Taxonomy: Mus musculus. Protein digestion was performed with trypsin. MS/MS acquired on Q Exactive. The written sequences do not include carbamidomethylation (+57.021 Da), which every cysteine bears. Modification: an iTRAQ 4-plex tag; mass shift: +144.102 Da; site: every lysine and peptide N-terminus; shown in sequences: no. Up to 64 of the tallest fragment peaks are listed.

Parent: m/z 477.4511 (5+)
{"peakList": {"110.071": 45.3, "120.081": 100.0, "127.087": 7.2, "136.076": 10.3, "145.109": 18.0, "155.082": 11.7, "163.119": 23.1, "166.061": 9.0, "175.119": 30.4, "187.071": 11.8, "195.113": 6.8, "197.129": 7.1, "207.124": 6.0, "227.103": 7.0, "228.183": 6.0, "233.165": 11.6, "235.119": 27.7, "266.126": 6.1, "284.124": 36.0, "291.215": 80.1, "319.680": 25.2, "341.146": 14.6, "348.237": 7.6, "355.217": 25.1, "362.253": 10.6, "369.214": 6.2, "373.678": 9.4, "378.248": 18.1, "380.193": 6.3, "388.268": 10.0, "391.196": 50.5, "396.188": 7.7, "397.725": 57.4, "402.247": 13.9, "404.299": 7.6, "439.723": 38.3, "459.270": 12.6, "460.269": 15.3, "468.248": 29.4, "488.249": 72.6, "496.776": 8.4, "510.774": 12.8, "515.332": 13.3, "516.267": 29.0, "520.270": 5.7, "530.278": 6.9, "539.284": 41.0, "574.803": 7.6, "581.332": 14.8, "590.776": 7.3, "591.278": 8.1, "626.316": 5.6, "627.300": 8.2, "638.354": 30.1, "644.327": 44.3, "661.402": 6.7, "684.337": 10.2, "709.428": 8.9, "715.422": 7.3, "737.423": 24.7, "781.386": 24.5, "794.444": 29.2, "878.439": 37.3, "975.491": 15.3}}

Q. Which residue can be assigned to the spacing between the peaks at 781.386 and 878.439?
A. A difference of 97.053 is observed; it matches proline (P), residue mass 97.053.

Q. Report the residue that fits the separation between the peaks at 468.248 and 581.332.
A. The match is leucine or isoleucine (L/I): gap 113.084, residue mass 113.084.

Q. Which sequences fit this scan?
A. WHLGVGPEGAFLPPHQGFHR
Confidence: very high, 99%
Other contenders: none close

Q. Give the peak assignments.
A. 110.071 immonium H | 120.081 immonium F | 127.087 int(GP-28) | 145.109 intact tag | 155.082 int(GP) | 175.119 y1 | 187.071 int(EG) | 195.113 int(PP) | 207.124 int(PH-28) | 227.103 int(PE) | 235.119 int(PH) | 266.126 int(HQ) | 284.124 int(GPE) | 319.680 b4^2+ | 341.146 int(GPEG) | 369.214 b5^2+ | 391.196 y6^2+ | 397.725 b6^2+ | 439.723 y7^2+ | 468.248 b2 | 488.249 y8^2+ | 510.774 b8^2+ | 516.267 y4 | 530.278 b9-18^2+ | 539.284 b9^2+ | 574.803 b10^2+ | 581.332 b3 | 627.300 y5-17 | 638.354 b4 | 644.327 y5 | 709.428 a5 | 737.423 b5 | 781.386 y6 | 794.444 b6 | 878.439 y7 | 975.491 y8

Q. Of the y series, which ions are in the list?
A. y1, y4, y5, y6, y7 and y8.

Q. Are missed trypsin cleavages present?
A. The peptide contains none.

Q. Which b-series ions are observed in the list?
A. b2, b3, b4, b5, b6, b8, b9 and b10.

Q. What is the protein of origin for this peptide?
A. Arylsulfatase A (Arsa, P50428), residues 123 to 142.